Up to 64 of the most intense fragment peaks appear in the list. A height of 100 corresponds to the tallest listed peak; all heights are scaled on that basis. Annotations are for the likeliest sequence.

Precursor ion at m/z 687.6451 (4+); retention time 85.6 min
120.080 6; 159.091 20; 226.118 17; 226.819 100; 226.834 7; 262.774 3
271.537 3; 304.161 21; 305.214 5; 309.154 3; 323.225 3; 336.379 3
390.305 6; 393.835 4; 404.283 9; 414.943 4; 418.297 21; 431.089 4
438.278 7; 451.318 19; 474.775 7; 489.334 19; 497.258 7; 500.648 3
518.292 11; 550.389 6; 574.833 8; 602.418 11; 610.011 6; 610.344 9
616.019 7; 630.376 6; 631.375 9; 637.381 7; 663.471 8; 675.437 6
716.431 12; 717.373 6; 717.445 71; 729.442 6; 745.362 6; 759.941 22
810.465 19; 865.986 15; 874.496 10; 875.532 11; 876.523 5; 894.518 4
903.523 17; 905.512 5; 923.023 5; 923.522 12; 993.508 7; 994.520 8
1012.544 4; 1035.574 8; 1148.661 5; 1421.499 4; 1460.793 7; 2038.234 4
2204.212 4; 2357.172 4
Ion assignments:
imm. W	159.091
internal PQ	226.118
y2	304.161
whole tag	305.214
a1	390.305
b1	418.297
y5++	474.775
b2	489.334
y6++	518.292
y7++	574.833
b3	602.418
y8++	631.375
y10++	716.431
b4	717.445
y11++	759.941
y12++	810.465
y13-NH3++	865.986
y13++	874.496
a5	875.532
b5	903.523
y14++	923.023
y6	1035.574
y7	1148.661
Likeliest peptide: [TMTpro]-IAIDWPQTSGLILSPK[TMTpro]DER
Certainty: 99%
Other possibilities: none found
Modifications: a TMTpro tag on the N-terminus and a TMTpro tag on K16
Matched intensity: 52%
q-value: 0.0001
Precursor neutral mass: 2746.551 Da
Stretches of unproven order: G10-L11, P15-D17, E18-R19

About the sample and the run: The enzyme used for digestion was trypsin. Analysis was carried out on Orbitrap Fusion Lumos.